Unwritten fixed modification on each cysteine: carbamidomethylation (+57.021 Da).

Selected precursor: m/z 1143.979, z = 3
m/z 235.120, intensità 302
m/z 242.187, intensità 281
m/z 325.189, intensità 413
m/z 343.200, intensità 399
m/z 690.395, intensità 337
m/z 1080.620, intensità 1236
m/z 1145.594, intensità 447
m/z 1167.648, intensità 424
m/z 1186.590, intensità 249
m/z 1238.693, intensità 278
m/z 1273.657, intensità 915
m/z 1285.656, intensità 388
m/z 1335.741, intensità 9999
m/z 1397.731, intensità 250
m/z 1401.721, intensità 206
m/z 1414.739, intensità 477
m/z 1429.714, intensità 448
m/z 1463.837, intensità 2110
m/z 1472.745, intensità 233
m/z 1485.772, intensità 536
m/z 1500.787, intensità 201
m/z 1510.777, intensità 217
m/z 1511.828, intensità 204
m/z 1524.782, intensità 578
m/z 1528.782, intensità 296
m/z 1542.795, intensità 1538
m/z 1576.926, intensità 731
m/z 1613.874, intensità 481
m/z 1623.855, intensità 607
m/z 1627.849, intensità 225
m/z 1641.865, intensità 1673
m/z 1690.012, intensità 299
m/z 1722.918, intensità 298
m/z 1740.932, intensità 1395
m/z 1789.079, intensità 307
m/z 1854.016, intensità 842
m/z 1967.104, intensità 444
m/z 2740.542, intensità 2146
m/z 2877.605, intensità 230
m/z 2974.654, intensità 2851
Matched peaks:
internal-PH	235.120
internal-LK	242.187
b4-H2O	325.189
b4	343.200
b7	690.395
y12	1080.620
y13	1167.648
y14	1238.693
y15	1335.741
b14	1414.739
y16	1463.837
b15	1485.772
b16-H2O	1524.782
b16	1542.795
y17	1576.926
a17	1613.874
b17-H2O	1623.855
b17	1641.865
y18	1690.012
b18-H2O	1722.918
b18	1740.932
y19	1789.079
b19	1854.016
b20	1967.104
y29	2740.542
y30	2877.605
y31	2974.654
Top hit: IAGTIPHPIQGEEAAGVVLLKPASPGTGVIAGGPVR (prob. 90%)
Formula: C154H257N43O45
Calculated monoisotopic mass: 3428.9144 Da
Explained intensity: 88%
Backbone bonds with an ion: 15 of 35
Protein match: Small ribosomal subunit protein uS5 (rpsE, A0ABY3Z435)
Taxon: Streptomyces rimosus
Observed mass: 3428.915 Da
Order not shown by the fragments: I1-T4, P8-A14, P25-R36

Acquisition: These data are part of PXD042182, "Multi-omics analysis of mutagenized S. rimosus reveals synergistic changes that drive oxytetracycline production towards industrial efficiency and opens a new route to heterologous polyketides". This one is from Streptomyces rimosus subsp. rimosus. Experimental condition: material: cells. The digest was prepared with trypsin. These spectra were measured on Q Exactive HF. Fragments with a clear isotope pattern were recalculated as singly charged ions.